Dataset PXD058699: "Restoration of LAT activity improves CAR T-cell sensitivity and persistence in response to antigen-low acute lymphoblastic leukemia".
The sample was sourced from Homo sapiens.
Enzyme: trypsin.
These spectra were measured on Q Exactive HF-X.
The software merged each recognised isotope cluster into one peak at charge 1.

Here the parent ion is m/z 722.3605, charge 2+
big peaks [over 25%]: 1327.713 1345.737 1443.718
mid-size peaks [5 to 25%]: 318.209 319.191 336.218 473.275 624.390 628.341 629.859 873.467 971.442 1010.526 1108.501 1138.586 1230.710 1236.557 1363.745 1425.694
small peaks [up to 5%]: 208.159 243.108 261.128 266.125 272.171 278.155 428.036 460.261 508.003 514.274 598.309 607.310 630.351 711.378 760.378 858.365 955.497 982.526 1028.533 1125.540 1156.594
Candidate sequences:
  DR(+6)S(ph)LWNLHQGK(+4) (99%)
PTMs: a heavy SILAC label on R2, phosphorylation on S3 and a SILAC label on K11
Precursor error: -0.0 ppm
Explained intensity: 40%
Residues whose order the peaks leave open: D1-R2, S3-N6, G10-K11
Peak assignments:
mz,ion
208.159,y2
261.128,b2-NH3
278.155,b2
318.209,y3-H2O
319.191,y3-NH3
336.218,y3
460.261,b4-H3PO4
473.275,y4
598.309,b10-H3PO4++
760.378,b6-H3PO4
858.365,b6
873.467,b7-H3PO4
971.442,b7
1010.526,b8-H3PO4
1108.501,b8
1138.586,b9-H3PO4
1230.710,y10-H3PO4
1236.557,b9
1443.718,precursor